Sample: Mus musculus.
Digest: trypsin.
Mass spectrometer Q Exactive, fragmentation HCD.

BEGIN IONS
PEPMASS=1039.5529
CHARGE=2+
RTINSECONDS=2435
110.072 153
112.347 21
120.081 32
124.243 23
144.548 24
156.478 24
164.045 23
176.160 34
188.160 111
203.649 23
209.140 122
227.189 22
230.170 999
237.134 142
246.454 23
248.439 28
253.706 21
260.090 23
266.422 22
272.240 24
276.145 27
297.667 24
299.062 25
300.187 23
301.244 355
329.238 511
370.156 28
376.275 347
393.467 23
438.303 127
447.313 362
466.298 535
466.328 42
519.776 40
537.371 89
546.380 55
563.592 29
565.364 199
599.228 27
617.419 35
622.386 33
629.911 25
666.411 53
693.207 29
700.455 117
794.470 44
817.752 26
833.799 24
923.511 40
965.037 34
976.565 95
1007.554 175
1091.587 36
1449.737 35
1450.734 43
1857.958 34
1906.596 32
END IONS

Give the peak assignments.
230.170: tag ion | 466.298: b2 | 329.238: b1 | 447.313: y2 | 301.244: a1 | 376.275: y1 | 565.364: b3 | 1007.554: prec-CH4SO++ | 110.072: immonium H | 237.134: internal-HV | 438.303: a2 | 209.140: internal-HV-CO | 700.455: y5-CH4SO | 976.565: y7-CH4SO | 537.371: a3 | 546.380: y3 | 666.411: b4 | 794.470: b5 | 1450.734: y11-CH4SO M+1 | 923.511: b6 | 519.776: b7++ | 1091.587: y8-CH4SO | 617.419: y4 | 1449.737: y11-CH4SO | 120.081: immonium F

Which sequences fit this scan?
{"[TMT6plex]-VHVTQEDFEM[Oxidation]AVAK[TMT6plex]": "firm"}